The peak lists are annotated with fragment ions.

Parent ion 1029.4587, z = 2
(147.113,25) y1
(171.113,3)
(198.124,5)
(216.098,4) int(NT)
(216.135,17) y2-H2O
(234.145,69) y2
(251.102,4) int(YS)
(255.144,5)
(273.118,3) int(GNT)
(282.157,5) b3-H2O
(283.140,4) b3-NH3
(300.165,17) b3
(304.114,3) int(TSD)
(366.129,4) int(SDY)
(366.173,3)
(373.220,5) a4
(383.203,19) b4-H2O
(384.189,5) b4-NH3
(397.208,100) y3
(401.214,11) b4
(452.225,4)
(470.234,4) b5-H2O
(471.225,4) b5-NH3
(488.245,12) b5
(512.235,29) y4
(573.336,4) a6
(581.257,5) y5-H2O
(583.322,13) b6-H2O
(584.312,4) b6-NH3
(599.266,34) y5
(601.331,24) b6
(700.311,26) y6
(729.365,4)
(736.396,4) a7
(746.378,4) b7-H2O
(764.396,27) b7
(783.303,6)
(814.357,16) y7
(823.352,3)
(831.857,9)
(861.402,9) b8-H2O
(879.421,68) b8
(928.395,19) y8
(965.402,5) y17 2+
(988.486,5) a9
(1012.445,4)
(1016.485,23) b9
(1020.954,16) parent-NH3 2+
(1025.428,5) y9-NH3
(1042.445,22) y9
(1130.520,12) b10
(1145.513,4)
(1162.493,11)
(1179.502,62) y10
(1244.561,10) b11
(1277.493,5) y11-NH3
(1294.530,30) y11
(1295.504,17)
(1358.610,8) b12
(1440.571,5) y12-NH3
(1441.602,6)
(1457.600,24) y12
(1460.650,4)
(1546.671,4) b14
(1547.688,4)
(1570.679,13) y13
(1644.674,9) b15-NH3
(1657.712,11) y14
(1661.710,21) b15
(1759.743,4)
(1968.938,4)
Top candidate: KGNTSLYDHNNNTSDYSK, probability 99%
Mods: none
Monoisotopic mass: 2056.9086 Da
Intensity explained: 90%
Bonds covered: 16 of 17
Protein: Protease 7 (ompT, P09169)
Residues: 280-297
Protein's organism: Escherichia coli

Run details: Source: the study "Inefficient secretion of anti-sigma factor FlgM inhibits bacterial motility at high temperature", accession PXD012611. Species of origin: Escherichia coli. Protein digestion was performed with trypsin. The experiment used Q Exactive as its mass spectrometer.